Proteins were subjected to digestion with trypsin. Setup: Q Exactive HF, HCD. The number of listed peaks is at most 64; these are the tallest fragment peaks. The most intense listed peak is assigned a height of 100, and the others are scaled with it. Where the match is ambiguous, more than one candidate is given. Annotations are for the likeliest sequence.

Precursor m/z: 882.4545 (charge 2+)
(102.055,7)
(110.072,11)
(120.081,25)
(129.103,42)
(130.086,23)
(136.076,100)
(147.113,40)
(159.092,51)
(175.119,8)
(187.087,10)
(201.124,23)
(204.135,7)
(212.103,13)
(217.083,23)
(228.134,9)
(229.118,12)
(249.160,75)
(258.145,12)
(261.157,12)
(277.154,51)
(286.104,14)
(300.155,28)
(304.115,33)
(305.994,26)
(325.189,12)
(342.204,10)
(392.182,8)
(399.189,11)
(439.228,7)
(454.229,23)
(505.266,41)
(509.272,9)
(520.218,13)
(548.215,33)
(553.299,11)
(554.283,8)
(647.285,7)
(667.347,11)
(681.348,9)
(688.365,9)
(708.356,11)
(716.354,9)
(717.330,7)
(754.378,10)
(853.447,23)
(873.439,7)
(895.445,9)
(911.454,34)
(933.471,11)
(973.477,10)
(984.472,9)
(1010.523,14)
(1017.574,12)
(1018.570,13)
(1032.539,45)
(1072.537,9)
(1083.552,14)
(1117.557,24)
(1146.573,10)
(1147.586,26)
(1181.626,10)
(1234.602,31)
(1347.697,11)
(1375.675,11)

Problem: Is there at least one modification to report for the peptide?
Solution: No modification to report.

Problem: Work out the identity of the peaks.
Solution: 147.113 -> y1+, 681.348 -> y5+, 911.454 -> y7+, 1010.523 -> y8+, 1147.586 -> y9+, 1234.602 -> y10+, 1347.697 -> y11+, 217.083 -> b2+, 304.115 -> b3+, 754.378 -> b7+, 853.447 -> b8+, 984.472 -> b9+, 1083.552 -> b10+, 1375.675 -> b12+, 129.103 -> y1-H2O+, 130.086 -> y1-NH3+, 258.145 -> y2-H2O+, 286.104 -> b3-H2O+, 399.189 -> b4-H2O+, 873.439 -> p-H2O++, 392.182 -> internal VYE, 505.266 -> internal VYEL, 102.055 -> imm E, 110.072 -> imm H, 136.076 -> imm Y

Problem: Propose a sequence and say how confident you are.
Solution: {"TDSLLSHVMVYELEK": "fairly high"}

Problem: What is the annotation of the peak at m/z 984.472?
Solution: mz=984.472; ion=b9+; description=the first 9 residues (TDSLLSHVM), charge 1+

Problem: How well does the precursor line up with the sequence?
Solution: Compared with the calculated m/z (882.4478), the error amounts to +7.5 ppm.

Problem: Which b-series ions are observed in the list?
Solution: b2, b3, b7, b8, b9, b10 and b12.

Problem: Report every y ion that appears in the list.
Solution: y1, y5, y7, y8, y9, y10 and y11.